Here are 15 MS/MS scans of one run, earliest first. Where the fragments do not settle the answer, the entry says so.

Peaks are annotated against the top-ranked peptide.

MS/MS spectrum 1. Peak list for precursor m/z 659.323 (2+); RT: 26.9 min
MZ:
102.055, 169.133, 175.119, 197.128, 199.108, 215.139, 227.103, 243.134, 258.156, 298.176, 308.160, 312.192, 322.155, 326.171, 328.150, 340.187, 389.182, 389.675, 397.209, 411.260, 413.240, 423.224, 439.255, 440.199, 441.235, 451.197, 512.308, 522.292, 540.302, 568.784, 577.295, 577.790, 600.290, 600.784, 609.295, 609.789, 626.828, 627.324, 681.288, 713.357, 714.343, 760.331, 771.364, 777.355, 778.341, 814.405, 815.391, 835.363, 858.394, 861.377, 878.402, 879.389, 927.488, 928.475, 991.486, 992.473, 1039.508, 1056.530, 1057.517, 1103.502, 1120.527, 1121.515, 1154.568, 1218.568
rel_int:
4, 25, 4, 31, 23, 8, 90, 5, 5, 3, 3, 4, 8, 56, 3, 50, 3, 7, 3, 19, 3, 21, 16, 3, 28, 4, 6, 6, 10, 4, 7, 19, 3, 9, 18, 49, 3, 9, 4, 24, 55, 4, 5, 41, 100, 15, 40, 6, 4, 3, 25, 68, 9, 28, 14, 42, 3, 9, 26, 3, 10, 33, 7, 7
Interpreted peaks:
102.06  imm E
169.13  a_2
175.12  y_1
197.13  b_2
199.11  int TP
215.14  int IT
227.10  int PE
243.13  int EI
258.16  y_2-CH4SO
298.18  a_3
308.16  b_3-H2O
312.19  int ITP
322.16  y_2
326.17  b_3
328.15  int PTQ[+0.9840]
340.19  int PEI
389.68  y_6++
411.26  a_4
413.24  int ITPT
439.26  b_4
440.20  y_7++
441.24  int PEIT
451.20  y_3
512.31  a_5
522.29  b_5-H2O
540.30  b_5
577.79  y_10-CH4SO++
600.78  y_10-H2O++
609.79  y_10++
627.32  parent-CH4SO++
681.29  y_5
714.34  y_6-CH4SO
760.33  y_6-H2O
778.34  y_6
815.39  y_7-CH4SO
861.38  y_7-H2O
879.39  y_7
928.48  y_8-CH4SO
992.47  y_8
1057.52  y_9-CH4SO
1103.50  y_9-H2O
1121.52  y_9
1154.57  y_10-CH4SO
1218.57  y_10
Interpretation: VPEITPTQ[+0.9840]EM[+15.9949]R
Confidence: confident

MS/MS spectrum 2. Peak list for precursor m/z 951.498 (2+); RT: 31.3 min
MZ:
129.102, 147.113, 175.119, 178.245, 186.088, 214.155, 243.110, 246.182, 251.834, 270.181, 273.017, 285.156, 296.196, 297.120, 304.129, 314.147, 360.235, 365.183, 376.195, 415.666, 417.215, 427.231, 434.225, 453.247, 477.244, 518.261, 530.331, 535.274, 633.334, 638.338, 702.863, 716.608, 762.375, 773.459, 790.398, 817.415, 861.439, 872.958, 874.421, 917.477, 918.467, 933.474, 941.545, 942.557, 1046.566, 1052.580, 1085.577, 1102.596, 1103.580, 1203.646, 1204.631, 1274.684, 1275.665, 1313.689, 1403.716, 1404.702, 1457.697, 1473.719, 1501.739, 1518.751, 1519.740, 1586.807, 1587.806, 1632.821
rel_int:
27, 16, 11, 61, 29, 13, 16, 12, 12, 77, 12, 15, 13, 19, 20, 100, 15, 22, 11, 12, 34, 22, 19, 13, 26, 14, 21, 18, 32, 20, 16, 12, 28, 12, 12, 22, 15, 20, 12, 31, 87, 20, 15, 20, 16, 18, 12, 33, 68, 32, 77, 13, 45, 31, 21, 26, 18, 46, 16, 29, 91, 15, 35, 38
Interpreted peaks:
129.10  a_2
175.12  y_1
270.18  b_3
376.20  y_3
477.24  y_4
633.33  y_6
638.34  y_13++
702.86  y_14++
762.38  y_7
861.44  y_8
918.47  y_9
1046.57  y_10
1085.58  y_11-H2O
1103.58  y_11
1204.63  y_12
1275.67  y_13
1404.70  y_14
1501.74  y_15-H2O
1519.74  y_15
1632.82  y_16
Interpretation: GVIIDEATGKGVQ[+0.9840]GVTSNR
Confidence: confident

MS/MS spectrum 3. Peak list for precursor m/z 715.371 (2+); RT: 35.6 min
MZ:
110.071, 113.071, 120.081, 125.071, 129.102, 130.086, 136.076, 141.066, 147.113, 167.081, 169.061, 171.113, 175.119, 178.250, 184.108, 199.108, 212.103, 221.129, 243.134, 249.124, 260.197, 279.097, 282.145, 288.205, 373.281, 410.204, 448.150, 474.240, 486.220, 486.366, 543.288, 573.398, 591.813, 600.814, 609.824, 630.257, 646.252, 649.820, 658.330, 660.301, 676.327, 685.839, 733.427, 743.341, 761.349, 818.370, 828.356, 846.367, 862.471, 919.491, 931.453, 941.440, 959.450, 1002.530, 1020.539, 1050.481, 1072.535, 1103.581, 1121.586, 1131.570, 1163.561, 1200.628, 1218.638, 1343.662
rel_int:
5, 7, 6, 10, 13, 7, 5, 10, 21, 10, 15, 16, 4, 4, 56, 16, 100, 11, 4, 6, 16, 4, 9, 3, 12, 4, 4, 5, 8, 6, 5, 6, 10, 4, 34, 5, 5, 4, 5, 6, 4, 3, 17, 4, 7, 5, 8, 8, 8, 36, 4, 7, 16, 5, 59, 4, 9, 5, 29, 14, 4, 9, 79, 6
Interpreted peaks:
129.10  y_1-H2O
130.09  y_1-NH3
147.11  y_1
171.11  int PT-CO
184.11  a_2
199.11  int PT
212.10  b_2
260.20  y_2
373.28  y_3
410.20  b_4
448.15  int TGEC[+57.0215]
474.24  int C[+57.0215]SLL
486.22  int PTTGE
486.37  y_4
573.40  y_5
600.81  y_11-H2O++
609.82  y_11++
646.25  int PTTGEC[+57.0215]
658.33  y_12-NH3++
733.43  y_6
862.47  y_7
919.49  y_8
1002.53  y_9-H2O
1020.54  y_9
1103.58  y_10-H2O
1121.59  y_10
1200.63  y_11-H2O
1218.64  y_11
Interpretation: [+26.0157]-ANPTTGEC[+57.0215]SLLIK
Confidence: fairly confident

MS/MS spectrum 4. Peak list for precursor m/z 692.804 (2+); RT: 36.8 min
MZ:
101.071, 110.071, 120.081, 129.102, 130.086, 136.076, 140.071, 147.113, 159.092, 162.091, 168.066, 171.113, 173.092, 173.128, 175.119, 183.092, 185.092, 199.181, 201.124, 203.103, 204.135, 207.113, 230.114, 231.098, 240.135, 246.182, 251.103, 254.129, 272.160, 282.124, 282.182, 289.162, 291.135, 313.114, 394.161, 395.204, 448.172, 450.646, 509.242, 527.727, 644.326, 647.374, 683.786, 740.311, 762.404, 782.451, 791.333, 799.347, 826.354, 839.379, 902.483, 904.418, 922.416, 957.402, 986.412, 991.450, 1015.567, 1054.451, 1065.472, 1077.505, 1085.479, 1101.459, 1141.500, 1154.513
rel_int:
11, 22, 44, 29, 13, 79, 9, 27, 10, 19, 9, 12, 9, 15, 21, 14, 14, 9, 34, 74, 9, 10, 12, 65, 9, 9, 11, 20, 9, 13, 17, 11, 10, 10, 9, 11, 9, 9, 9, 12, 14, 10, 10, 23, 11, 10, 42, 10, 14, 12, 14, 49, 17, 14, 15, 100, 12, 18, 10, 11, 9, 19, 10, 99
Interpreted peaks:
120.08  imm F
136.08  imm Y
173.13  int SL-CO
175.12  y_1
201.12  int SL
203.10  a_2
231.10  b_2
251.10  int YS
289.16  y_2
394.16  b_3
791.33  y_6
904.42  y_7
991.45  y_8
1154.51  y_9
Interpretation: TEYSLD[-18.0106]EFENR
Confidence: tentative
Other candidates: TEYSLDE[-18.0106]FENR [doubtful]; TEYSLDEFE[-18.0106]NR [doubtful]
The peaks do not settle the modification site.

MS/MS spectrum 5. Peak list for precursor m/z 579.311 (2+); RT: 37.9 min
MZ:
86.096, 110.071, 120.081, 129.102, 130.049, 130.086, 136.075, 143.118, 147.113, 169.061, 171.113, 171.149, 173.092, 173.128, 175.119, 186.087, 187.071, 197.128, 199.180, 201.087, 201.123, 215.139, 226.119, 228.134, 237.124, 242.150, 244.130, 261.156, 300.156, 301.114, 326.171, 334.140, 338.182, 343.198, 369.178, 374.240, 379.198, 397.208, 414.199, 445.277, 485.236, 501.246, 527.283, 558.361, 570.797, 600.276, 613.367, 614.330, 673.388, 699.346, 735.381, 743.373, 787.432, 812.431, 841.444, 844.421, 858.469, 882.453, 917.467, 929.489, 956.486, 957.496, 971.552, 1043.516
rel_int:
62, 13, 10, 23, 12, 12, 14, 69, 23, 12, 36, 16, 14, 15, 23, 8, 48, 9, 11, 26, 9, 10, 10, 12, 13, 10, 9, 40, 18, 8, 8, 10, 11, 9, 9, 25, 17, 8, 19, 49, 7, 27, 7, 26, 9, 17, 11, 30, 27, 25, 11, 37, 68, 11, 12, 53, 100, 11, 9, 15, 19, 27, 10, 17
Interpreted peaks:
86.10  imm L/I
129.10  y_1-H2O
130.09  y_1-NH3
143.12  int GL-CO
147.11  y_1
169.06  b_2-H2O
171.11  int GL
186.09  int AN
187.07  b_2
228.13  int LN
242.15  int GLA
244.13  y_2-NH3
261.16  y_2
300.16  b_3
301.11  int AND
374.24  y_3
414.20  int LAND
445.28  y_4
485.24  b_5
558.36  y_5
570.80  parent-NH3++
673.39  y_6
787.43  y_7
841.44  y_8-NH3
858.47  y_8
971.55  y_9
Interpretation: Q[+0.9840]GLANDIALNK
Confidence: confident

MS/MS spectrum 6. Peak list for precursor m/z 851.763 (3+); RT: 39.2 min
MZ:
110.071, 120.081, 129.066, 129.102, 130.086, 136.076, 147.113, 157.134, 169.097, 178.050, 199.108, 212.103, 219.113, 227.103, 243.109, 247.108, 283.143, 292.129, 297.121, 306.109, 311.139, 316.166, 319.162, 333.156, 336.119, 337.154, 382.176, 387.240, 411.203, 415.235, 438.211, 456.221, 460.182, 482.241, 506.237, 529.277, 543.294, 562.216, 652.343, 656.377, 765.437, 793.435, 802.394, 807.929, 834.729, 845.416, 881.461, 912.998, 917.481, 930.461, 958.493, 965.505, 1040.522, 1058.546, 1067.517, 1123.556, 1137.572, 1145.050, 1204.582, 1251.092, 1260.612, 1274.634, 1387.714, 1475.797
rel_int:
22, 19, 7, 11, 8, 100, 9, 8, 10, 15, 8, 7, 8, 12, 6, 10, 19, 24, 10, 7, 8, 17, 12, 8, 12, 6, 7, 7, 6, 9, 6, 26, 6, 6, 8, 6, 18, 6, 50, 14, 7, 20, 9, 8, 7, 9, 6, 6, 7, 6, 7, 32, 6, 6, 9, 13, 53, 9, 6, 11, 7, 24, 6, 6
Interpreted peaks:
110.07  imm H
120.08  imm F
129.07  b_2
129.10  y_1-H2O
130.09  y_1-NH3
136.08  imm Y
147.11  y_1
169.10  int PA
199.11  int PT
212.10  int NP
219.11  int FA
283.14  int YF-CO
292.13  b_3
311.14  int YF
316.17  int PAF
319.16  y_3
333.16  int FAN
382.18  int AYF
415.24  int PAFV
438.21  y_4-H2O
456.22  y_4
506.24  int PVHGD
543.29  int PAFVQ
652.34  y_6
656.38  int PAFVQI
807.93  y_14++
881.46  y_15++
965.51  y_17++
1040.52  y_9
1137.57  y_10
1274.63  y_11
1387.71  y_12
Interpretation: GAYFANPAFVQIHPTC[+71.0371]IPVHGDK
Confidence: leaning

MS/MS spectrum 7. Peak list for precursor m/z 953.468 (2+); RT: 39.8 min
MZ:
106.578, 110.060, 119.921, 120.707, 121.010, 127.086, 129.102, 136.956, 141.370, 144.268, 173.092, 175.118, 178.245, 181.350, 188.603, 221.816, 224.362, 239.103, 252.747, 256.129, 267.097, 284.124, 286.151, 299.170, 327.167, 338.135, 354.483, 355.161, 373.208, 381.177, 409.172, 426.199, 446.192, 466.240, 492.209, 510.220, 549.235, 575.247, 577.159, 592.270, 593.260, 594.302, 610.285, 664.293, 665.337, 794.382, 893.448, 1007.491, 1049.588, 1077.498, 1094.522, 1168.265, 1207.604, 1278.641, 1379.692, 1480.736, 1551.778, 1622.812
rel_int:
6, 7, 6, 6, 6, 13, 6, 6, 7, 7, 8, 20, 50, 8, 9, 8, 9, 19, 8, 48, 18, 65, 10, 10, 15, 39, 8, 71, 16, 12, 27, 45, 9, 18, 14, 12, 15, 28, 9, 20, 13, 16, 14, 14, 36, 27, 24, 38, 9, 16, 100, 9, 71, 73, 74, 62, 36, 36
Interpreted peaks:
127.09  a_1
173.09  int AT
175.12  y_1
256.13  a_2
267.10  b_2-NH3
284.12  b_2
286.15  y_2-NH3
327.17  a_3
338.14  b_3-NH3
355.16  b_3
373.21  int TALS
409.17  b_4-NH3
426.20  b_4
466.24  y_3
492.21  int EAQY
510.22  b_5-NH3
594.30  y_4
610.29  b_6-H2O
665.34  y_5
794.38  y_6
893.45  y_7
1007.49  y_8
1077.50  y_9-NH3
1094.52  y_9
1207.60  y_10
1278.64  y_11
1379.69  y_12
1480.74  y_13
1551.78  y_14
1622.81  y_15
Interpretation: [+26.0157]-QEAATTALSNVEAQYQR
Confidence: tentative

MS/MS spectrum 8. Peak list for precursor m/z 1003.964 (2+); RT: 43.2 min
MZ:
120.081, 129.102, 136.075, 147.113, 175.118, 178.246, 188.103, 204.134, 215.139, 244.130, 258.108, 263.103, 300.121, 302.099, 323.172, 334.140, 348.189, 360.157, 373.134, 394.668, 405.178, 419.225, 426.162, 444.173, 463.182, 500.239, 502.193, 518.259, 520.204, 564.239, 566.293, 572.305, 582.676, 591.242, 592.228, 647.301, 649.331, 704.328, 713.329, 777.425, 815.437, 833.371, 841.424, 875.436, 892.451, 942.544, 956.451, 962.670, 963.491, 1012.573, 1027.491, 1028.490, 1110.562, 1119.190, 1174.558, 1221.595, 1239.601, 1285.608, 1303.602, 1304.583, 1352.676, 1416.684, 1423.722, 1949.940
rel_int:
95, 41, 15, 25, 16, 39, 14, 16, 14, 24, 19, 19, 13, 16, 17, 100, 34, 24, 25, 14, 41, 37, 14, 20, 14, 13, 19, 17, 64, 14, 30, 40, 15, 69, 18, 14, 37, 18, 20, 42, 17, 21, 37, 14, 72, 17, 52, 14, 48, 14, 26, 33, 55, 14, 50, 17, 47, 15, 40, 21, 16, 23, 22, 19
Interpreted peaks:
120.08  imm F
129.10  y_1-H2O
147.11  y_1
204.13  y_2
244.13  int N[+0.9840]K
258.11  int ADA
263.10  int DF
334.14  b_3
348.19  y_4
405.18  b_4
419.23  y_5
463.18  int EFAN[+0.9840]
502.19  b_5-H2O
520.20  b_5
566.29  y_6
591.24  b_6
649.33  y_7-CH4SO
704.33  b_7
713.33  y_7
777.43  y_8-CH4SO
833.37  b_8
841.42  y_8
892.45  y_9-CH4SO
956.45  y_9
963.49  y_10-CH4SO
1027.49  y_10
1028.49  y_10 M+1
1110.56  y_11-CH4SO
1174.56  y_11
1239.60  y_12-CH4SO
1303.60  y_12
1416.68  y_13
1423.72  y_14-CH4SO
Interpretation: ADFADALEFAN[+0.9840]KM[+15.9949]FAGSGK
Confidence: confident

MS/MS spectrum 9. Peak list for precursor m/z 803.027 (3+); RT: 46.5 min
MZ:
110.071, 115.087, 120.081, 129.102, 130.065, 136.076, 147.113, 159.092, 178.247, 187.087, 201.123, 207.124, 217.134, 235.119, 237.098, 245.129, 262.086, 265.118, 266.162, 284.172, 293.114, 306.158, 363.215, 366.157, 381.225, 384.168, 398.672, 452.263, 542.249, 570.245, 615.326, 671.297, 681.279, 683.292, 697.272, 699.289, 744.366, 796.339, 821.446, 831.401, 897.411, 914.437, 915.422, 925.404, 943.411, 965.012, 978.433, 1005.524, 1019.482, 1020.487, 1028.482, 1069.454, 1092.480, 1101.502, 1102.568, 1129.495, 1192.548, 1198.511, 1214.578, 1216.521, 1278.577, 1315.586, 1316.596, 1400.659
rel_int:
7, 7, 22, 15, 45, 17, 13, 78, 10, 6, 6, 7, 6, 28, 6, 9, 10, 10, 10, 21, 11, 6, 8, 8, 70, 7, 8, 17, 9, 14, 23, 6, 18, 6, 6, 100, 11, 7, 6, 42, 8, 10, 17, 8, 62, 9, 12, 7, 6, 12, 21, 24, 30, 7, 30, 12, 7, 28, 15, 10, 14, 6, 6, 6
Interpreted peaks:
110.07  imm H
120.08  imm F
129.10  y_1-H2O
136.08  imm Y
147.11  y_1
159.09  imm W
207.12  int PH-CO
217.13  int PF-CO
235.12  int PH
237.10  b_2
245.13  int PF
262.09  int NM[+15.9949]
265.12  int EY-CO
266.16  y_2-H2O
284.17  y_2
293.11  int EY
306.16  int APH
363.22  y_3-H2O
366.16  b_3-H2O
381.23  y_3
384.17  b_3
398.67  b_6++
452.26  y_4
542.25  a_4
570.25  b_4
615.33  y_5
671.30  a_5
681.28  b_5-H2O
699.29  b_5
744.37  y_6
796.34  b_6
831.40  y_7
914.44  y_8-CH4SO
915.42  a_7
925.40  b_7-H2O
943.41  b_7
978.43  y_8
1028.48  y_9-CH4SO
1092.48  y_9
1101.50  a_8
1129.50  b_8
1198.51  b_9-H2O
1214.58  y_11-CH4SO
1216.52  b_9
1278.58  y_11
1315.59  b_10
1316.60  b_10 M+1
1400.66  y_12-CH4SO
Interpretation: [+42.0106]-HGFWEPFWSVNM[+15.9949]SEYAPHK
Confidence: leaning

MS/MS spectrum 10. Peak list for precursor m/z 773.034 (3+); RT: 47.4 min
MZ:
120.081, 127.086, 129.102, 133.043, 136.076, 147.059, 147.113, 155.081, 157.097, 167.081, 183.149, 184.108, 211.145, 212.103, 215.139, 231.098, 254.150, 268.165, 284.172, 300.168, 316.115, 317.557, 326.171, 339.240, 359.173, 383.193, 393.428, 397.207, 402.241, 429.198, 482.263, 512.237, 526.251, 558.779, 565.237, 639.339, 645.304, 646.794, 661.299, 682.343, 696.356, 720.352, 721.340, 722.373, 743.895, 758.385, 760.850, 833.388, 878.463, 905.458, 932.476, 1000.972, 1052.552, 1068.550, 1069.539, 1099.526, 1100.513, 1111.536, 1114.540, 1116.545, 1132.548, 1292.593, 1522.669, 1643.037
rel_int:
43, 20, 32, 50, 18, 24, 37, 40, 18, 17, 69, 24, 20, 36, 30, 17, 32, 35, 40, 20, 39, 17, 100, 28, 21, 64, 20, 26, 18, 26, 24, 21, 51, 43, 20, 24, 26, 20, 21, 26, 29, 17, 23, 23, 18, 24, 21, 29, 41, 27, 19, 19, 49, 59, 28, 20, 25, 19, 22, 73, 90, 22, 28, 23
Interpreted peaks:
120.08  imm F
129.10  a_2
133.04  imm C(cam)
147.11  y_1
157.10  b_2
254.15  b_3
268.17  int GPL
284.17  y_2
316.12  int DAE
326.17  int PLD
383.19  int GPLD
397.21  int PLDA
429.20  int LDAE
482.26  b_5
526.25  int PLDAE
639.34  int PLDAEL
645.30  y_5
646.79  y_10++
682.34  b_7
758.39  y_6
878.46  b_9-H2O
905.46  y_7
1068.55  y_9-CH4SO
1100.51  y_19-H2O++
1114.54  y_9-H2O
1132.55  y_9
1522.67  y_12
Interpretation: VGPLDAELTEC[+57.0215]P[+15.9949]NFLM[+15.9949]VDHK
Confidence: leaning

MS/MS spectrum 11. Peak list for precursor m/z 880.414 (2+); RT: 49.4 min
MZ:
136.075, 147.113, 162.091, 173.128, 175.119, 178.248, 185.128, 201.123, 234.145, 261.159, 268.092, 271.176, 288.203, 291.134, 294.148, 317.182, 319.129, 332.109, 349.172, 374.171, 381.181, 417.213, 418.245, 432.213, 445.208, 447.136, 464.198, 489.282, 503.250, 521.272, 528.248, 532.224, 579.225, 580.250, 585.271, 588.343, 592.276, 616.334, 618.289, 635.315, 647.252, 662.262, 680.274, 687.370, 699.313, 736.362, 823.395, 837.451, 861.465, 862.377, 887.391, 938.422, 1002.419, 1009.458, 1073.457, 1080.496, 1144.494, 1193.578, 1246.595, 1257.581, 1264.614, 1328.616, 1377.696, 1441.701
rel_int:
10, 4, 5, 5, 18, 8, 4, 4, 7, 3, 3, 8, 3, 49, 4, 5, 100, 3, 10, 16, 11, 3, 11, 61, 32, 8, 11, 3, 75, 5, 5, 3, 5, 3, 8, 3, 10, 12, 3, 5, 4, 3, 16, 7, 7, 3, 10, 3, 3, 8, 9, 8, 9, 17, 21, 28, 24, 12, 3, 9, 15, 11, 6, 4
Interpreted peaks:
136.08  imm Y
147.11  y_1
162.09  a_1
185.13  int IA
291.13  a_2
294.15  y_2
317.18  y_3-CH4SO
319.13  b_2
381.18  y_3
432.21  b_3
503.25  b_4
521.27  y_5-CH4SO
528.25  y_4
585.27  y_5
588.34  a_5
616.33  b_5
635.32  y_6-CH4SO
687.37  b_6
699.31  y_6
736.36  y_7-CH4SO
823.40  y_8-CH4SO
887.39  y_8
938.42  y_9-CH4SO
1002.42  y_9
1009.46  y_10-CH4SO
1073.46  y_10
1080.50  y_11-CH4SO
1144.49  y_11
1193.58  y_12-CH4SO
1257.58  y_12
1264.61  y_13-CH4SO
1328.62  y_13
1377.70  y_14-CH4SO
1441.70  y_14
Interpretation: [+26.0157]-YEIALAADSTNGFSM[+15.9949]K
Confidence: fairly confident

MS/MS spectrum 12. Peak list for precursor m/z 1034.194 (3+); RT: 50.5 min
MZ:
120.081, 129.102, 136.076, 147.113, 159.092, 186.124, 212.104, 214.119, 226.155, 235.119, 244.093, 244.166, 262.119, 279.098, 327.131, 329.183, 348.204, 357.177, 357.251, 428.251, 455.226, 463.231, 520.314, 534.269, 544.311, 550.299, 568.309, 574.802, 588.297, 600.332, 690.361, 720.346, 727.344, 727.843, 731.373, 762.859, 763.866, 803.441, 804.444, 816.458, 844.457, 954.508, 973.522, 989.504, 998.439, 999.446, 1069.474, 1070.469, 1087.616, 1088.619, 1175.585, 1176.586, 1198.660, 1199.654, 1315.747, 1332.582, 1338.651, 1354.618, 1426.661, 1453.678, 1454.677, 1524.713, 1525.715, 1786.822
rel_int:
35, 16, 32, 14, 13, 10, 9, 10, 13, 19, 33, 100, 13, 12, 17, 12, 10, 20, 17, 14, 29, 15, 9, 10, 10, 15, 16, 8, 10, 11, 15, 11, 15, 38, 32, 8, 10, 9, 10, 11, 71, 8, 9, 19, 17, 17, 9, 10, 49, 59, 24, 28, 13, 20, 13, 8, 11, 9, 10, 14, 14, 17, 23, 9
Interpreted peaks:
120.08  imm F
129.10  y_1-H2O
136.08  imm Y
147.11  y_1
159.09  imm W
226.16  y_2-H2O
244.09  int N[+0.9840]GA
244.17  y_2
327.13  int PND
348.20  int LPH
357.18  int N[+0.9840]GAL
357.25  y_3
455.23  int PNDK
463.23  int PHID
520.31  y_4
534.27  int PHIDA
544.31  y_9++
568.31  int PNDKL
588.30  b_11++
690.36  b_7
720.35  int PHIDAW
727.34  b_13++
727.84  b_13++ M+1
731.37  int PNDKLY
762.86  b_14++
803.44  b_8
804.44  b_8 M+1
989.50  b_10
1087.62  y_9
1088.62  y_9 M+1
1175.59  b_11
1176.59  b_11 M+1
1338.65  b_12
1453.68  b_13
1454.68  b_13 M+1
1524.71  b_14
1525.72  b_14 M+1
Interpretation: VN[+0.9840]GALPHIDAWYDAFNVQPNDKLYLPK picked at isotope +1
Confidence: fairly confident

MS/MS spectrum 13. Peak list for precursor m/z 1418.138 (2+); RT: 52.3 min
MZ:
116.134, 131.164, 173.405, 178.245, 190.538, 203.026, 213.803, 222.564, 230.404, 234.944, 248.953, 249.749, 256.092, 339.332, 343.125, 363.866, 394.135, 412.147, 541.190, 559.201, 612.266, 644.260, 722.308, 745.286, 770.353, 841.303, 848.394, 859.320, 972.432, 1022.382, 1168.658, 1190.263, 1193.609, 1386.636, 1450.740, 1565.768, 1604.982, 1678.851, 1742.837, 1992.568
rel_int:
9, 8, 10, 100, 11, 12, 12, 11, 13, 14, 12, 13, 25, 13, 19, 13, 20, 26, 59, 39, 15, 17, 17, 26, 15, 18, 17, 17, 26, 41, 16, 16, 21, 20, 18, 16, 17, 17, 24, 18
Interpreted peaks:
256.09  b_2
343.13  b_3
412.15  b_4-H2O
541.19  b_5-H2O
559.20  b_5
745.29  b_6
770.35  y_6
841.30  b_7-H2O
859.32  b_7
972.43  y_8
1022.38  b_8
1386.64  y_12
1450.74  y_13-CH4SO
1565.77  y_14-CH4SO
1678.85  y_15-CH4SO
1742.84  y_15
Interpretation: [+26.0157]-DNSSEWNYALDKELTAAMM[+15.9949]QNYAK
Confidence: tentative

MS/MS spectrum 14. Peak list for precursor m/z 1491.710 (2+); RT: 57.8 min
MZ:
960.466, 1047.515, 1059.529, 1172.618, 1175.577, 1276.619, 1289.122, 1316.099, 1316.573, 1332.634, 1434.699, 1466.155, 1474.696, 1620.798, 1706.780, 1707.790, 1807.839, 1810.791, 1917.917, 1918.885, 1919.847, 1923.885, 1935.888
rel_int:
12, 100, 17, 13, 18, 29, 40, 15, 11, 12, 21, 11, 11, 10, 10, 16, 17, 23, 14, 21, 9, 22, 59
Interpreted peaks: -
Interpretation: unassigned

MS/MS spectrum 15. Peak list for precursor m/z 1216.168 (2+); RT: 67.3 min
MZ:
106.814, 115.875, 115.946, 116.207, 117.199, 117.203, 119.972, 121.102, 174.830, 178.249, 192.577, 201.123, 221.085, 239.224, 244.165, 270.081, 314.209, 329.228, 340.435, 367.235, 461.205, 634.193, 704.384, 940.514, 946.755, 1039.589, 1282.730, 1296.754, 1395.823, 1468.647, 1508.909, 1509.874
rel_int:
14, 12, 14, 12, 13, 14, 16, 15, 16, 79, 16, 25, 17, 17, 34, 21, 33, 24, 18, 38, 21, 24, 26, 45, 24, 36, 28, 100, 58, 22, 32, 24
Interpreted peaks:
201.12  b_2
244.17  y_2
314.21  b_3
367.24  int VPAV
461.21  int IW[+31.9898]E
1296.75  y_11
1395.82  y_12
1508.91  y_13
Interpretation: TVLYTAC[+57.0215]NIVPAVVIW[+31.9898]ELLPK
Confidence: doubtful

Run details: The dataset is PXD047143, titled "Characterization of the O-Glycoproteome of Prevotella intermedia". The biological material was derived from Prevotella intermedia ATCC 25611 = DSM 20706. Sample conditions: strain: ATCC 25611. Protease: trypsin. Spectrometer: Orbitrap Fusion Lumos.